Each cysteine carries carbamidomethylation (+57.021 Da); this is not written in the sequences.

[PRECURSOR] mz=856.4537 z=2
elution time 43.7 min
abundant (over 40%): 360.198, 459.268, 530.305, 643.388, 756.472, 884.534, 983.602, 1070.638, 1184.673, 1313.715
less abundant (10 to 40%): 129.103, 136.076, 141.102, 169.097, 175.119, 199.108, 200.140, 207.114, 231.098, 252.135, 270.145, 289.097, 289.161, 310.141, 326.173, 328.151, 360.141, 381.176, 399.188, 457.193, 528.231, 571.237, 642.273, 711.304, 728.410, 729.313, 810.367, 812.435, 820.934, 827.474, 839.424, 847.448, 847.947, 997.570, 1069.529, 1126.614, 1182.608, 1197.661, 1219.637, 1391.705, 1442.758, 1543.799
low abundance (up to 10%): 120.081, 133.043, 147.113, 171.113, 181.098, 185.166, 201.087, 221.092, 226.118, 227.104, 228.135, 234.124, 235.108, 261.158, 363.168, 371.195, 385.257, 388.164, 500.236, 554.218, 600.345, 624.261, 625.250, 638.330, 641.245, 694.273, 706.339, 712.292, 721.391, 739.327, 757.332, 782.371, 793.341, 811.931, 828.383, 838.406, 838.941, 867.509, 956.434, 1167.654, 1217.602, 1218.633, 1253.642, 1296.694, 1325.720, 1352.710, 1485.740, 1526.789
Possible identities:
1. APTEENSVQLLAVANR - secure
Mods: none
Formula: C72H122N22O26
Monoisotopic mass: 1710.8901 Da
Precursor error: +1.6 ppm
Observed mass: 1710.893 Da
Specificity: one end was not made by the enzyme
Peak identities: y8 (884.534) | y5 (530.305) | y3 (360.198) | y11 (1184.673) | y4 (459.268) | y10 (1070.638) | y7 (756.472) | y6 (643.388) | y9 (983.602) | y12 (1313.715) | prec-NH3(2+) (847.947) | y15(2+) (820.934) | y14 (1543.799) | b5 (528.231) | b2 (169.097) | a2 (141.102) | b4 (399.188) | prec-H2O(2+) (847.448) | internal PTEE (457.193) | y13 (1442.758) | y1 (175.119) | b3 (270.145) | y2 (289.161) | b6 (642.273) | internal PT (199.108) | b4-H2O (381.176) | internal PTE (328.151) | internal PTEEN (571.237) | b11 (1182.608) | b3-H2O (252.135) | internal PTE-H2O (310.141) | internal VQ-CO (200.140) | internal TE (231.098) | b7-H2O (711.304) | internal TEE (360.141) | b10 (1069.529) | b8-H2O (810.367) | b7 (729.313) | a5 (500.236) | b9 (956.434) | b8 (828.383) | y8-NH3 (867.509) | a4 (371.195) | y11-NH3 (1167.654) | y12-NH3 (1296.694) | internal VQ (228.135) | internal PT-H2O (181.098) | internal AV (171.113) | b12 (1253.642) | y14-NH3 (1526.789) | b6-NH3 (625.250) | b13 (1352.710) | y15-H2O(2+) (811.931) | b6-H2O (624.261)

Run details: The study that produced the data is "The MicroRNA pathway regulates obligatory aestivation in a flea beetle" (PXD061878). The sample was taken from Psylliodes chrysocephalus. The sample: material: whole body, adult females (pool of 4). Digestion was done with trypsin. Precursors were fragmented using HCD; instrument: Q Exactive.